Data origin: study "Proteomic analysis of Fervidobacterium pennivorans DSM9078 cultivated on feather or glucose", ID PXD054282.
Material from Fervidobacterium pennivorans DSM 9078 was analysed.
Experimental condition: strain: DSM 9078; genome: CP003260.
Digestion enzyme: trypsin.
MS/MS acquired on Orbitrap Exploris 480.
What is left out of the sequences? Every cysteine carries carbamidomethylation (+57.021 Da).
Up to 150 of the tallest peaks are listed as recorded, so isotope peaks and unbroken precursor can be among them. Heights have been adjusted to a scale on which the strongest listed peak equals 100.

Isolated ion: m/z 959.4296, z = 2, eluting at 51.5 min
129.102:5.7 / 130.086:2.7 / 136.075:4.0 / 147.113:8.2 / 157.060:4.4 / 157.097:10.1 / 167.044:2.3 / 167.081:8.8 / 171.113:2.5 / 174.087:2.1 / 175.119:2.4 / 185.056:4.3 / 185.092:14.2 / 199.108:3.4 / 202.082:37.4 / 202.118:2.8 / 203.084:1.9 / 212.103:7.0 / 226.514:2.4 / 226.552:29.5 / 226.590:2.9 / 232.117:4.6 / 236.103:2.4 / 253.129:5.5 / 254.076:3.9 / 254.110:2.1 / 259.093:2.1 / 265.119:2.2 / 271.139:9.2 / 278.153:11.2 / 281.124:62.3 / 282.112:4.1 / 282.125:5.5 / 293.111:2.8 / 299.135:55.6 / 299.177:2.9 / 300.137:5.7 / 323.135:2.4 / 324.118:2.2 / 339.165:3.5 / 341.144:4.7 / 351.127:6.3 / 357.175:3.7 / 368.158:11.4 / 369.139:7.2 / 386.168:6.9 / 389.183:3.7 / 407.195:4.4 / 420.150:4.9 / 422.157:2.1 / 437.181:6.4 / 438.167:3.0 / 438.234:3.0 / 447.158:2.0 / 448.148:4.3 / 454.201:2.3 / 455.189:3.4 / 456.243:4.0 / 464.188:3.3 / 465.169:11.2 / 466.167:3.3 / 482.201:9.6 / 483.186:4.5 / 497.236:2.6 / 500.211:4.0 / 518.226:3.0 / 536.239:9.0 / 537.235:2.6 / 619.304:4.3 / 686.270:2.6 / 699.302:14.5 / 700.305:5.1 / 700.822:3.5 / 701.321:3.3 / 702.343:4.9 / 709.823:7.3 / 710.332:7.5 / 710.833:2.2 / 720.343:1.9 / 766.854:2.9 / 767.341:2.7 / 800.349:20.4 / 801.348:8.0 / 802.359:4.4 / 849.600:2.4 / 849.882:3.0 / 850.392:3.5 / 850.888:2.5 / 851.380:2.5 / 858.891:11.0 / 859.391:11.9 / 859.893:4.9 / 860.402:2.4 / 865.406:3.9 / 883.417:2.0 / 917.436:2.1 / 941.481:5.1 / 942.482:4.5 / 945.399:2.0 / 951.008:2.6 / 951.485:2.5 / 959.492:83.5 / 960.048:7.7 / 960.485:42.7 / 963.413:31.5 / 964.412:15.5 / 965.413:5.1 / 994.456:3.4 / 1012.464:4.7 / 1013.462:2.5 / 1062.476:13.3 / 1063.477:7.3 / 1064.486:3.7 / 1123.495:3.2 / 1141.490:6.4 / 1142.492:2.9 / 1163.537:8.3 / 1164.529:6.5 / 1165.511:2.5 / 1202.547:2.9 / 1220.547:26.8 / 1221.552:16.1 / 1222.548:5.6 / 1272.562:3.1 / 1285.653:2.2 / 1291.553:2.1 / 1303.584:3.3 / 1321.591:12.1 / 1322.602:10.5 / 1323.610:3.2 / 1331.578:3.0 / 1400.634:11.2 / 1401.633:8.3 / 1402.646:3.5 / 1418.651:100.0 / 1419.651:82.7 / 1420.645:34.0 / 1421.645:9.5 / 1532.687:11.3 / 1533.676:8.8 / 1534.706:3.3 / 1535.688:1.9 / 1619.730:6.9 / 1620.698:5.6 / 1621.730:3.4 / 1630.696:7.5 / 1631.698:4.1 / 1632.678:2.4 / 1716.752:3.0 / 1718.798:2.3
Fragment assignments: 147.11 [y1], 278.15 [y2], 407.20 [y3], 536.24 [y4], 699.30 [y5], 800.35 [y6], 963.41 [y7], 1062.48 [y8], 1163.54 [y9], 1220.55 [y10], 1321.59 [y11], 1418.65 [y12], 709.82 [y12^2], 1532.69 [y13], 766.85 [y13^2], 1619.73 [y14], 858.89 [y15^2], 202.08 [b2], 299.14 [b3], 386.17 [b4], 500.21 [b5], 129.10 [y1-H2O], 130.09 [y1-NH3], 389.18 [y3-H2O], 518.23 [y4-H2O], 945.40 [y7-H2O], 1303.58 [y11-H2O], 1400.63 [y12-H2O], 700.82 [y12-H2O^2], 849.88 [y15-H2O^2], 185.06 [b2-NH3], 281.12 [b3-H2O], 282.11 [b3-NH3], 368.16 [b4-H2O], 369.14 [b4-NH3], 482.20 [b5-H2O], 483.19 [b5-NH3], 174.09 [a2], 271.14 [a3], 157.10 [int PS-CO], 167.08 [int PS-H2O], 171.11 [int PT-CO], 185.09 [int PS], 199.11 [int PT], 212.10 [int NP], 259.09 [int EE], 265.12 [int YT], 293.11 [int YE], 357.18 [int PTGT], 422.16 [int YEE], 456.24 [int PTGTV], 497.24 [int PSNPT], 619.30 [int PTGTVY], 136.08 [immonium Y], 203.08 [b2+i], 282.13 [b3-H2O+i], 300.14 [b3+i], 700.31 [y5+i], 701.32 [y12-H2O^2+i], 801.35 [y6+i], 850.39 [y15-H2O^2+i], 850.89 [y15-H2O^2+2i], 859.39 [y15^2+i], 859.89 [y15^2+2i], 860.40 [y15^2+3i], 964.41 [y7+i], 965.41 [y7+2i], 1063.48 [y8+i], 1064.49 [y8+2i], 1221.55 [y10+i], 1222.55 [y10+2i], 1322.60 [y11+i], 1323.61 [y11+2i], 1401.63 [y12-H2O+i], 1402.65 [y12-H2O+2i], 1419.65 [y12+i], 1420.65 [y12+2i], 1421.65 [y12+3i]
Best match: SNPSNPTGTVYTYEEMK (0.99)
Matched intensity: 68%; Cleavages seen: 15 of 16; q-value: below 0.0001; Protein match: Aminotransferase (Ferpe_1560, H9UDN4); Protein positions: 171-187; Precursor neutral mass: 1916.845 Da; Termini: one end was not made by the enzyme; Residues the ladder does not order: S1-N2